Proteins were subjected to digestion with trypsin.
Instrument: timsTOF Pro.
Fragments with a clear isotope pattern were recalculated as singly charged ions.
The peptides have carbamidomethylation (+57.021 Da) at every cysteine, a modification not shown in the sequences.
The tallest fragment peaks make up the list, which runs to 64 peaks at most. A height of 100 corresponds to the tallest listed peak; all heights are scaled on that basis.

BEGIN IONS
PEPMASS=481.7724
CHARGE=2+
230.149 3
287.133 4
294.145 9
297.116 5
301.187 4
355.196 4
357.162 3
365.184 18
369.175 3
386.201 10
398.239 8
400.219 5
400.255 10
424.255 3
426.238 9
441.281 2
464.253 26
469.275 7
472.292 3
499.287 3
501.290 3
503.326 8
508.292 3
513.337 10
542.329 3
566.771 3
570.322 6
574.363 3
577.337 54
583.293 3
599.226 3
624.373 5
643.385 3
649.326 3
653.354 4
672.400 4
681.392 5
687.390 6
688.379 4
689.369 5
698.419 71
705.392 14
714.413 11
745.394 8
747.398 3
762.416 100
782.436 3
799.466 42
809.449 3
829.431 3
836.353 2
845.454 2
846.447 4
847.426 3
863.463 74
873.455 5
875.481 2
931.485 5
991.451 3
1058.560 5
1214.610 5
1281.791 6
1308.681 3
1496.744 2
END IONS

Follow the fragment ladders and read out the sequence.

In neutral form, the 2+ precursor at m/z 481.7724 has a mass of 961.530 Da.

The y ions, taken from the C-terminus, build up from water plus a proton (19.018):
y2 294.145: +275.127 = possibly F + Q, or K + M(+15.99)
y3 365.184: +71.039 = A
y4 464.253: +99.069 = V
y5 577.337: +113.084 = L/I
y6 705.392: +128.055 = Q
y7 762.416: +57.024 = G
y8 863.463: +101.047 = T
From the final y ion to the full peptide (MH+): 99.07 = V

The b series is read from the N-terminus and starts from a proton (1.007):
b 386.201: +385.194 = a stretch that the mass alone does not identify
b 499.287: +113.086 = L/I

Together the steps give VTGQLVA{275.127}, with each open stretch written as its mass. Leu and Ile weigh the same, so both are written L.

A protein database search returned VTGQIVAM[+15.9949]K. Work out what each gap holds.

275.127 = M[+15.9949]K (calculated 275.130)
Its calculated mass is 961.527 Da, and the precursor gives 961.530.

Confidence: secure, 99%
Peak labels:
  230.149 a3
  287.133 internal-TGQ
  294.145 y2
  301.187 y3-CH4SO
  365.184 y3
  369.175 b4-NH3
  386.201 b4
  398.239 internal-GQIV
  400.219 internal-TGQI
  400.255 y4-CH4SO
  464.253 y4
  499.287 b5
  513.337 y5-CH4SO
  577.337 y5
  698.419 y7-CH4SO
  705.392 y6
  745.394 y7-NH3
  762.416 y7
  799.466 y8-CH4SO
  845.454 y8-H2O
  863.463 y8